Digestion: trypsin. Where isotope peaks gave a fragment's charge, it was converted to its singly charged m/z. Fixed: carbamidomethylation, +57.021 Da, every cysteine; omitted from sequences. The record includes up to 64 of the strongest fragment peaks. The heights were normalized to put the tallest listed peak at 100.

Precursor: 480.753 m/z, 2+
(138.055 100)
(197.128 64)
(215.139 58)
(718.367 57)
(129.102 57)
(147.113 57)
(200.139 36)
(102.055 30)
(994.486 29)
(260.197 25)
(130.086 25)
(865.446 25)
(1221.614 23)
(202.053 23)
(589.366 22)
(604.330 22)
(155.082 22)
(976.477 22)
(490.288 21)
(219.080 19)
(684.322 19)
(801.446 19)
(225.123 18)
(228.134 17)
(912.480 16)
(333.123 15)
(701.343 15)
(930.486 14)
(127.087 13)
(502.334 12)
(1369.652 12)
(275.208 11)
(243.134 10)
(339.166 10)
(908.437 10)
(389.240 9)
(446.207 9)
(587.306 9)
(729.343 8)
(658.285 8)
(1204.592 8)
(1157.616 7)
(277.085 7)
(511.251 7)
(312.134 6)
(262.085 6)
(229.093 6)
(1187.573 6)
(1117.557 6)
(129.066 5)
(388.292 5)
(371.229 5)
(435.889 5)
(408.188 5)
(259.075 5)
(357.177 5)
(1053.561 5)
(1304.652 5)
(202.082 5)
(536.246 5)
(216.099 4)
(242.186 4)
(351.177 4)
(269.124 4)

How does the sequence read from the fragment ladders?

A neutral mass of 959.491 Da follows from the precursor at m/z 480.753 with charge 2+.

From the C-terminus, the y series, with water plus one proton (19.018) as its origin:
y1 147.113: +128.095 = K
y2 260.197: +113.084 = L/I
y3 389.240: +129.043 = E
y4 490.288: +101.048 = T
y5 604.330: +114.042 = N
y6 718.367: +114.037 = N
Remainder from the last y ion to MH+: 242.13 = possibly E + L/I, or K + N (order not shown)

The b-ion series, read from the N-terminus, with a start of 1.007 (one proton):
b2 243.134: +242.127 = possibly E + L/I, or K + N (order not shown)
b3 357.177: +114.043 = N

Sequence with mass gaps: (242.127 Da)NNTELK. L stands for leucine or isoleucine, which have the same mass.

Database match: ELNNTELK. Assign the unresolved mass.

The gap of 242.127 is EL, calculated 242.127.
Total: 959.492 Da calculated, 959.491 Da from the precursor.

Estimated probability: 0.99
Peak annotations:
- a_1, 102.06
- y_1-H2O, 129.10
- y_1-NH3, 130.09
- y_1, 147.11
- a_2, 215.14
- b_2-H2O, 225.12
- y_2-H2O, 242.19
- b_2, 243.13
- y_2, 260.20
- b_3-H2O, 339.17
- y_6-NH3++, 351.18
- b_3, 357.18
- y_3-H2O, 371.23
- y_3, 389.24
- y_4, 490.29
- y_5-NH3, 587.31
- y_5, 604.33
- y_6-NH3, 701.34
- y_6, 718.37